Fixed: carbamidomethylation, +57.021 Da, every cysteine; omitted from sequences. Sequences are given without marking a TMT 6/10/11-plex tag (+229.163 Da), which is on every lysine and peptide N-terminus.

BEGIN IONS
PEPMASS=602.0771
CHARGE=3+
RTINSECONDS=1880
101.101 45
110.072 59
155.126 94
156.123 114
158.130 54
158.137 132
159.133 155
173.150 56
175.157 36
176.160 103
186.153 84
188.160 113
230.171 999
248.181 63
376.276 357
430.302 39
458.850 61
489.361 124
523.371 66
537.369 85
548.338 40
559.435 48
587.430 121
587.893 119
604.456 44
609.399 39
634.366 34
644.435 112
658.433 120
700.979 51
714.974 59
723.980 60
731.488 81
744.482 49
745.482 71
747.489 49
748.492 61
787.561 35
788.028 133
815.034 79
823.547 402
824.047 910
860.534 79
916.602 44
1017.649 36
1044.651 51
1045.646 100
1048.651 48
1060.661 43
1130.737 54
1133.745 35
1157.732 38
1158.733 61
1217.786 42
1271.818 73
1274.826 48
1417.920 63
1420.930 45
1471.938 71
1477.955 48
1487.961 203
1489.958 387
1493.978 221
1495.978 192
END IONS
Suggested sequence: KKEELLK
Certainty: weak
Lower-ranked matches: KKEEIIK - weak; KKEEILK - very weak
Measured neutral mass: 1803.209 Da
Interpreted peaks (first sequence):
intact tag 230.171
y(1) 376.276
y(2) 489.361
b(3)++ 537.369
a(1) 559.435
b(1) 587.430
y(6)++ 609.399
b(5)++ 658.433
b(6)++ 714.974
y(4) 731.488
y(5) 860.534
y(6) 1217.786

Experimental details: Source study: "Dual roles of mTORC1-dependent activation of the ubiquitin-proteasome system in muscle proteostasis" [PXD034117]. Organism: Mus musculus. Sample conditions: material: skeletal muscle. Proteolytic enzyme: trypsin. What were the spectra measured on? Q Exactive HF.